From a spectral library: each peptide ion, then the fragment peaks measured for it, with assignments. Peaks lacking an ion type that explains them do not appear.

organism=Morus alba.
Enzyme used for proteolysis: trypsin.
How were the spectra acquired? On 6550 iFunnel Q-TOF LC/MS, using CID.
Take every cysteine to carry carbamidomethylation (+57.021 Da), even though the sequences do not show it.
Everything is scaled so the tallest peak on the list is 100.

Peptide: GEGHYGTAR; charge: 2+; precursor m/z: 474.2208
- 110.069 (38) (immonium H)
- 112.085 (13) (immonium R-NH3)
- 159.073 (11) (a2)
- 175.117 (5) (y1)
- 229.132 (11) (y2-NH3)
- 329.195 (4) (y3-H2O)
- 347.196 (23) (y3)
- 352.676 (16) (y6(2+))
- 353.152 (10) (a4)
- 372.181 (14) (y7-H2O(2+))
- 381.148 (30) (b4)
- 381.189 (27) (y7(2+))
- 404.220 (17) (y4)
- 436.702 (13) (y8-H2O(2+))
- 465.209 (7) (parent-H2O(2+))
- 516.216 (8) (a5)
- 544.209 (5) (b5)
- 550.254 (8) (y5-NH3)
- 567.284 (100) (y5)
- 702.286 (4) (b7)
- 704.338 (6) (y6)
- 761.371 (10) (y7)
ID confidence: confident